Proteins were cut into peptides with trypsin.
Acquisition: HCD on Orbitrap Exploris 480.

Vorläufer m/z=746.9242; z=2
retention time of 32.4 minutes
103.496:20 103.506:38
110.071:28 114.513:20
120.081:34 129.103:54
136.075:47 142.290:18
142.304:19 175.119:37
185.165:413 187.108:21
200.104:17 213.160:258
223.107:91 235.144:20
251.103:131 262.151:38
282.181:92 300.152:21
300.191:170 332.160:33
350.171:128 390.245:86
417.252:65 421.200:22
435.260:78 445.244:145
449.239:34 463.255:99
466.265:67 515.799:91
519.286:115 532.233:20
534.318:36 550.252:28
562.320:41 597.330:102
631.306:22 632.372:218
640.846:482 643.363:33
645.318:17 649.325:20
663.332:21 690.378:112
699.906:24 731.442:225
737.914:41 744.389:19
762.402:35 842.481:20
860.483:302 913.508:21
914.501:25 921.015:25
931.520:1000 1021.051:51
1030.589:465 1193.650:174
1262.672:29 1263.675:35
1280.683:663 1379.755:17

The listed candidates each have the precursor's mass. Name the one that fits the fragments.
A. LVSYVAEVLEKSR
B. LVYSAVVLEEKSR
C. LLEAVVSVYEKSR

LVSYVAEVLEKSR, choice A.

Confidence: confident, 99%
Identified fragments: 931.520 = y8 | 1280.683 = y11 | 640.846 = y11++ | 1030.589 = y9 | 185.165 = a2 | 860.483 = y7 | 213.160 = b2 | 731.442 = y6 | 632.372 = y5 | 1193.650 = y10 | 300.191 = b3 | 445.244 = b4-H2O | 251.103 = internal-SY | 350.171 = internal-VSY | 519.286 = y4 | 690.378 = y12++ | 597.330 = y10++ | 463.255 = b4 | 282.181 = b3-H2O | 515.799 = y9++ | 223.107 = internal-SY-CO | 390.245 = y3 | 435.260 = a4 | 466.265 = y8++ | 136.075 = imm. Y | 737.914 = prec-H2O++ | 562.320 = b5 | 262.151 = y2 | 175.119 = y1 | 1263.675 = y11-H2O isotope | 762.402 = b7 | 449.239 = internal-VSYV | 332.160 = internal-VSY-H2O | 1262.672 = y11-H2O | 914.501 = y8-NH3 | 187.108 = internal-VS | 913.508 = y8-H2O | 744.389 = b7-H2O | 1379.755 = y12